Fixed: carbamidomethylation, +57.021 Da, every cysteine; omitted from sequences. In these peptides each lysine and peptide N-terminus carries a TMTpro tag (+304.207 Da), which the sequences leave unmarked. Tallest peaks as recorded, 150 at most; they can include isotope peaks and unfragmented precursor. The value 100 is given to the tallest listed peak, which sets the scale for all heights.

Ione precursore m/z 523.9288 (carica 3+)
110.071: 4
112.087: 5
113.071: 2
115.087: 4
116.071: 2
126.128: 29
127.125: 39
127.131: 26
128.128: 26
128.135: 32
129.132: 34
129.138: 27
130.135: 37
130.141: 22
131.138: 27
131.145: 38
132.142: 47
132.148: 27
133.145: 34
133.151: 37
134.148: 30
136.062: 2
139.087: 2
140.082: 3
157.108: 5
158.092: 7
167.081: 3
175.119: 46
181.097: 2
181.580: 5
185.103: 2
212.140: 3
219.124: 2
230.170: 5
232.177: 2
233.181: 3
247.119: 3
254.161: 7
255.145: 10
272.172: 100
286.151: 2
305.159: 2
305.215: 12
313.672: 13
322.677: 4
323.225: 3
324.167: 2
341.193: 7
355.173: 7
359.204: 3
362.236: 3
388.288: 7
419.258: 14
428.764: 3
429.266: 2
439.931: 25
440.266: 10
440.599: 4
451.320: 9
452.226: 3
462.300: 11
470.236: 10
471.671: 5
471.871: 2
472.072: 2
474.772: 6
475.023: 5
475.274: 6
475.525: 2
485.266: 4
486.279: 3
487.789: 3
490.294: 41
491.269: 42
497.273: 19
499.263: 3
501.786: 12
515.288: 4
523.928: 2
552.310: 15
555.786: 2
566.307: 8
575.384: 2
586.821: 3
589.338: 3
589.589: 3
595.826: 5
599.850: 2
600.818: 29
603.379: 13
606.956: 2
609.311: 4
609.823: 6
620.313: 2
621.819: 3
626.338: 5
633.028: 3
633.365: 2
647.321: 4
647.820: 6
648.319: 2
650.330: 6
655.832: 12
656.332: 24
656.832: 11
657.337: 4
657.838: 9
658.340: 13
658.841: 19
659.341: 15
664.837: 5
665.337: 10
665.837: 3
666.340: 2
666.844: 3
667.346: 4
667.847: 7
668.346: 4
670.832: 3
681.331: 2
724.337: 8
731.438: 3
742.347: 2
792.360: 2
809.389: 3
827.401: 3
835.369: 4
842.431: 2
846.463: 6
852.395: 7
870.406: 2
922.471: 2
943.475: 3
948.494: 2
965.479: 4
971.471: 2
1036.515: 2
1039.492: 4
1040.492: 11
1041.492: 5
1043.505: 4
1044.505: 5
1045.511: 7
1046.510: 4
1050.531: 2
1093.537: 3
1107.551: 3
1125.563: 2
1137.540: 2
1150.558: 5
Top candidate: GGALQDRES(ph)PR, probability 99%
Elemental formula: C55[13C]7H106N19[15N]2O24P | Calculated monoisotopic mass: 1568.7633 Da | Precursor mass error: +0.8 ppm | Intensity explained: 64% | Cleavages seen: 10 of 10 | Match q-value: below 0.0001 | Source protein: Sorbin and SH3 domain-containing protein 2 (SORBS2, O94875) | Position in protein: 830-840 | Order taken from the database: none
Assigned peaks: 112.087 (Imm-R-NH3), 126.128 (tag reporter), 127.125 (tag reporter), 127.131 (tag reporter), 128.128 (tag reporter), 128.135 (tag reporter), 129.132 (tag reporter), 129.138 (tag reporter), 130.135 (tag reporter), 130.141 (tag reporter), 131.138 (tag reporter), 131.145 (tag reporter), 132.142 (tag reporter), 132.148 (tag reporter), 133.145 (tag reporter), 133.151 (tag reporter), 134.148 (tag reporter), 157.108 (y1-H2O), 158.092 (y1-NH3), 175.119 (y1), 254.161 (y2-H2O), 255.145 (y2-NH3), 272.172 (y2), 286.151 (int RE), 305.215 (tag ion), 313.672 (y5-H3PO4 2+), 341.193 (y3-H3PO4), 362.236 (b1), 419.258 (b2), 462.300 (a3), 470.236 (y4-H3PO4), 490.294 (b3), 491.269 (precursor-H3PO4 3+), 501.786 (b7 2+), 523.928 (precursor 3+), 555.786 (y10-H3PO4 2+), 566.307 (b8 2+), 575.384 (a4), 600.818 (b9-H3PO4 2+), 603.379 (b4), 626.338 (y5-H3PO4), 731.438 (b5), 846.463 (b6)

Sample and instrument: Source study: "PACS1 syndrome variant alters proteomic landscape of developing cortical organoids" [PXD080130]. The sample under study is from Homo sapiens. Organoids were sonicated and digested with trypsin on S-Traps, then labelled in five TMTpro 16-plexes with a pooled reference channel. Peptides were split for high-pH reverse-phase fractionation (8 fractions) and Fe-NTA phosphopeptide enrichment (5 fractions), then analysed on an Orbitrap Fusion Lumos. Recorded for this sample: material: cortical organoids. Enzyme: trypsin. The peptide ions were fragmented by HCD; the mass spectrometer was Orbitrap Fusion Lumos.